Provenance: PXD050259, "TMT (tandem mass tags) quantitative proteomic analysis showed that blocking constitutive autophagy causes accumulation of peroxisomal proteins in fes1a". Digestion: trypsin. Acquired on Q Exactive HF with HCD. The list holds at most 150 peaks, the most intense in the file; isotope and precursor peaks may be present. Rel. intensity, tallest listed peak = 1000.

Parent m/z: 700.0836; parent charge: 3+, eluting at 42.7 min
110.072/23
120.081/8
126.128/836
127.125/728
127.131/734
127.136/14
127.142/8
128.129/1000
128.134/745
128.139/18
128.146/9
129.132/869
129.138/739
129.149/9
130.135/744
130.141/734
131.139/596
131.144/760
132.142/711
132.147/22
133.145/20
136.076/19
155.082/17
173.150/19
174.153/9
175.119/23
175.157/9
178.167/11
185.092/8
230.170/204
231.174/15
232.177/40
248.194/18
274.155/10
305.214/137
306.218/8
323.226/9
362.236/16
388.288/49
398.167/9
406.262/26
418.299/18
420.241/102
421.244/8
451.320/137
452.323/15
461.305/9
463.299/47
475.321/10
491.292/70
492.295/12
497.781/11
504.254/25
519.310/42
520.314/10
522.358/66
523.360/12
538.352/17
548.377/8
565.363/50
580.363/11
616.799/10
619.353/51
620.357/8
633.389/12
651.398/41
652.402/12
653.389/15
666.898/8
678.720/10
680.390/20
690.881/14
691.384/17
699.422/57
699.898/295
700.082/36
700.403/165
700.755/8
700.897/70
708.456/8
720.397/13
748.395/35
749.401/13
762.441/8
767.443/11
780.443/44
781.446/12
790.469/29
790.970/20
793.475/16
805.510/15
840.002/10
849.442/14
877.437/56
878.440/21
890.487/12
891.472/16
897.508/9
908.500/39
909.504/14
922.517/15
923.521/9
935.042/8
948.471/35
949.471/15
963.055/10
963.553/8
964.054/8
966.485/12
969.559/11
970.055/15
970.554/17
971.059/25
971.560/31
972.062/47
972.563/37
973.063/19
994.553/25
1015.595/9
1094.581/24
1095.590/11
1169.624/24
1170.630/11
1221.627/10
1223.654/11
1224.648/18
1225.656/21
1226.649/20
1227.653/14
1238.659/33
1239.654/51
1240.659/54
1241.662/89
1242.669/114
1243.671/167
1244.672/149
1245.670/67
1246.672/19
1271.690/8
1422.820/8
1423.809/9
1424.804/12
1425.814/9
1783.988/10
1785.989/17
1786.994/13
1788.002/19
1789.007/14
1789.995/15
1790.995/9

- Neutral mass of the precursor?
  2097.229 Da, the result of (m/z minus 1.00728) times 3.

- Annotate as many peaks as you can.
  tag reporter 126.128, tag reporter 127.125, tag reporter 127.131, tag reporter 127.136, tag reporter 128.129, tag reporter 128.134, tag reporter 128.139, tag reporter 129.132, tag reporter 129.138, tag reporter 130.135, tag reporter 130.141, tag reporter 131.139, tag reporter 131.144, tag reporter 132.142, tag reporter 132.147, tag reporter 133.145, cleaved tag 305.214, cleaved tag M+1 306.218, b1 420.241, b1 M+1 421.244, y1 451.320, y1 M+1 452.323, b2 519.310, b2 M+1 520.314, y2 565.363, b6 2+ 653.389, y3 680.390, parent 3+ 700.082, b8 2+ 767.443, y8 2+ 790.469, y8 2+ M+1 790.970, y4 793.475, y9 2+ 840.002, y5 922.517, y5 M+1 923.521

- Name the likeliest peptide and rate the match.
  (+304.21)-DVPK(+304.21)QELDNK(+304.21) [near certain]

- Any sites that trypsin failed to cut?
  1 left uncut: after K4.

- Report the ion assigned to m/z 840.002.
  The ion observed at m/z 840.002 is y9 2+. It represents the last 9 residues (VPKQELDNK), charge 2+.

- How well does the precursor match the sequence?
  By calculation the m/z is 700.0823, which means an error of +1.8 ppm.

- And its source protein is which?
  Transducin/WD40 repeat-like superfamily protein (TWD40-2, F4KIH8), residues 156 to 165 (other genes whose proteins hold it: 5).